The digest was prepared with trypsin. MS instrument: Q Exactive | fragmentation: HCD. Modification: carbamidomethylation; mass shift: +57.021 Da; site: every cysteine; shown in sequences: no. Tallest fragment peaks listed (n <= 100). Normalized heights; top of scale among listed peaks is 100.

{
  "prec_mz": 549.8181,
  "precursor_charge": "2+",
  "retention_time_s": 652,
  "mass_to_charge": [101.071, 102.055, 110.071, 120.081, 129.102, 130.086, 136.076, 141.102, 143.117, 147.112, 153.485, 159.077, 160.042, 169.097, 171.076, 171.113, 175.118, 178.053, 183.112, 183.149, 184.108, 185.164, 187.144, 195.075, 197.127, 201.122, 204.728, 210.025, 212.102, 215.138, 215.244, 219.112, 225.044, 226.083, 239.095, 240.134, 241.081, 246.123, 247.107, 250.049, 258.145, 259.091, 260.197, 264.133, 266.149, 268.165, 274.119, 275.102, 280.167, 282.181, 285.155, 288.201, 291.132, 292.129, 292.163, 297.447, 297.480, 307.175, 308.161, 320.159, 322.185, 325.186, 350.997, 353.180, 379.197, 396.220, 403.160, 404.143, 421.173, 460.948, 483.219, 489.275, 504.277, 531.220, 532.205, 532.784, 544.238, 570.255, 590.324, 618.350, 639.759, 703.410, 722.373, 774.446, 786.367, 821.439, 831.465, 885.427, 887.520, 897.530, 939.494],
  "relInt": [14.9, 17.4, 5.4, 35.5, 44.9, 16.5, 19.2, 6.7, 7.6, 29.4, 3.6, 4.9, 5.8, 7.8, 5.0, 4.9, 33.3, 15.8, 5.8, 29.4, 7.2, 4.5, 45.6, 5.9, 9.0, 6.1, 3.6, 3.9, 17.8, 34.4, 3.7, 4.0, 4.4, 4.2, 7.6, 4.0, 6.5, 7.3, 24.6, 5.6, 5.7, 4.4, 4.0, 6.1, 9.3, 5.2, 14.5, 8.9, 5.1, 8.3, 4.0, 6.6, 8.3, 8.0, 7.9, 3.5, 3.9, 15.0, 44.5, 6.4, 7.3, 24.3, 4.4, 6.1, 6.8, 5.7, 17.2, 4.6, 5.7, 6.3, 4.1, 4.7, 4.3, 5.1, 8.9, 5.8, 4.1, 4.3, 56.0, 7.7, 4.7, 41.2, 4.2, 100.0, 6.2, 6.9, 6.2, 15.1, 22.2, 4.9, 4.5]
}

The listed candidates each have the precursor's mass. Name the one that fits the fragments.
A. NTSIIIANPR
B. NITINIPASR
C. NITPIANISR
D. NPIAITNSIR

Result: D, NPIAITNSIR. Matched b and y ions per candidate: 1 for A, 1 for B, 2 for C and 10 for D.

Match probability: 0.99
Assigned peaks: 175.118: y1+, 184.108: a2+, 195.075: b2-NH3+, 212.102: b2+, 282.181: PIA internal, 288.201: y2+, 307.175: b3-H2O+, 308.161: b3-NH3+, 325.186: b3+, 379.197: b4-NH3+, 396.220: b4+, 489.275: y4+, 590.324: y5+, 703.410: y6+, 774.446: y7+, 887.520: y8+